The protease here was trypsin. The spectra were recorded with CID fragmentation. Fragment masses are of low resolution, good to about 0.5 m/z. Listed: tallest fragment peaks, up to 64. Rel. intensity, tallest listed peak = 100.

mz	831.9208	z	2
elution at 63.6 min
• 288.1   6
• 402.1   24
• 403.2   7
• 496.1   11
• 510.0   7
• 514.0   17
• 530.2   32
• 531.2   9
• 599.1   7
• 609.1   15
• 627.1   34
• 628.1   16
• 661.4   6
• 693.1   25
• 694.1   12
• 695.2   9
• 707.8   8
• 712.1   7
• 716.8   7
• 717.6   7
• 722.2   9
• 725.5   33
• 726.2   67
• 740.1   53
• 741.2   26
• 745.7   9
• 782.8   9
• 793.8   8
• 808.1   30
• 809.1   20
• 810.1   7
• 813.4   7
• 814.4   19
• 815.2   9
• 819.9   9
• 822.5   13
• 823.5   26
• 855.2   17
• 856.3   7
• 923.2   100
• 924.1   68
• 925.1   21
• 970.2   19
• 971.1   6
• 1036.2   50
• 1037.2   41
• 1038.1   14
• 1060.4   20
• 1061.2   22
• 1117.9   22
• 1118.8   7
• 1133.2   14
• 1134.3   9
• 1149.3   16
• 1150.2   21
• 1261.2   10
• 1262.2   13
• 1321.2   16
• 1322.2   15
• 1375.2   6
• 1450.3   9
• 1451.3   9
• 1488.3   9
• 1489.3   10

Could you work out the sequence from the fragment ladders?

Precursor record: m/z 831.9208 | charge 2+ | neutral mass 1661.827 Da.

For the y series, read from the C-terminus and start from water plus a proton (19.018):
y2 288.1: +269.1 = possibly L/I + R (order not shown)
y3 402.1: +114.0 = N
y4 530.2: +128.1 = K/Q
y5 693.1: +162.9 = Y
y6 808.1: +115.0 = D
y7 923.2: +115.1 = D
y8 1036.2: +113.0 = L/I
y9 1149.3: +113.1 = L/I
What remains between the final y ion and the whole peptide (MH+)? 513.5 = residues left unassigned

b series, N-terminal end first, starting from the mass of a proton (1.007):
b ion 514.0: +513.0 = residues left unassigned
b ion 627.1: +113.1 = L/I
b ion 740.1: +113.0 = L/I
b ion 855.2: +115.1 = D
b ion 970.2: +115.0 = D
b ion 1133.2: +163.0 = Y
b ion 1261.2: +128.0 = K/Q
b ion 1375.2: +114.0 = N
b ion 1488.3: +113.1 = L/I
From the final b ion to the whole peptide (MH+ minus water): 156.5 = R

What the steps support is {513.0}LLDDY(K/Q)NLR; they leave the rest open. Read L as L or I.

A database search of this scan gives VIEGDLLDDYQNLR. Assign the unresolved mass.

- VIEGD: calculated 513.243, observed 513.0
Total: 1661.826 Da calculated, 1661.827 Da from the precursor.

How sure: 0.99
Peak labels: 288.1 y2 | 402.1 y3 | 403.2 y3 iso1 | 496.1 b5-H2O | 514.0 b5 | 530.2 y4 | 531.2 y4 iso1 | 599.1 a6 | 609.1 b6-H2O | 627.1 b6 | 628.1 b6 iso1 | 661.4 y11^2+ | 693.1 y5 | 694.1 y5 iso1 | 712.1 a7 | 716.8 y12-H2O^2+ | 722.2 b7-H2O | 726.2 y12^2+ | 740.1 b7 | 741.2 b7 iso1 | 808.1 y6 | 809.1 y6 iso1 | 822.5 prec-H2O^2+ | 855.2 b8 | 856.3 b8 iso1 | 923.2 y7 | 924.1 y7 iso1 | 970.2 b9 | 971.1 b9 iso1 | 1036.2 y8 | 1037.2 y8 iso1 | 1133.2 b10 | 1134.3 b10 iso1 | 1149.3 y9 | 1261.2 b11 | 1375.2 b12 | 1488.3 b13